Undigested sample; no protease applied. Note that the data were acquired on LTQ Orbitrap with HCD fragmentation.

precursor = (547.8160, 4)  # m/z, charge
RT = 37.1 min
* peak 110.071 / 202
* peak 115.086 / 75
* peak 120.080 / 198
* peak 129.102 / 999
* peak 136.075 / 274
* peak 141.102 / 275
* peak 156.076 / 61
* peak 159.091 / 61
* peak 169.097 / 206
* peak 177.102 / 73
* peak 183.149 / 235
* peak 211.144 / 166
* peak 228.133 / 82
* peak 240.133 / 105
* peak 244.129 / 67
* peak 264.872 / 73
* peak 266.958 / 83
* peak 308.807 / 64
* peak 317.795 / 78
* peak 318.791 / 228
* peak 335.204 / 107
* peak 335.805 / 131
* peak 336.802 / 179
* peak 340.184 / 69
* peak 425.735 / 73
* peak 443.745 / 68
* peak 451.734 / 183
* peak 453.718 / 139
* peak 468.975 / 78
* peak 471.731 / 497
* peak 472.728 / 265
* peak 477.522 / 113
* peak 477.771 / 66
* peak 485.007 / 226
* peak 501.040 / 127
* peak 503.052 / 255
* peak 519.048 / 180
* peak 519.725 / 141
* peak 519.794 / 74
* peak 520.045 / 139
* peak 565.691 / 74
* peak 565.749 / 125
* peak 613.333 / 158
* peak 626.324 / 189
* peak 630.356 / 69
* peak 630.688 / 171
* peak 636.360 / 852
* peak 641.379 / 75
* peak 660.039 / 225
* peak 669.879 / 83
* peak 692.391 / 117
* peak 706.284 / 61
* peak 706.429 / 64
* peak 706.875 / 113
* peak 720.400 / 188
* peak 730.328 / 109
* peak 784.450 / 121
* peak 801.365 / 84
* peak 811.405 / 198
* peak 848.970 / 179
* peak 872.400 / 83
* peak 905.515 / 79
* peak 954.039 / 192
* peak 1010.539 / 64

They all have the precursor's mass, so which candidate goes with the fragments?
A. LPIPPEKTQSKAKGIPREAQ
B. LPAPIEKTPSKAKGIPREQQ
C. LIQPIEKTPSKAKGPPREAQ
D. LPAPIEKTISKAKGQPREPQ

Answer: D
Matches (b and y ions) = 3 for A, 10 for B, 1 for C and 15 for D.

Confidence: 99%
Peak annotations: a2+ 183.149, b2+ 211.144, y2+ 244.129, int PIE 340.184, y17++++ 477.522, y17++++ iso1 477.771, y11++ 613.333, y5+ 626.324, y17+++ 636.360, y18+++ 660.039, y12++ 669.879, y19+++ 692.391, y13++ 720.400, y14++ 784.450, y7+ 811.405, y15++ 848.970, y16++ 905.515, y17++ 954.039, y9+ 1010.539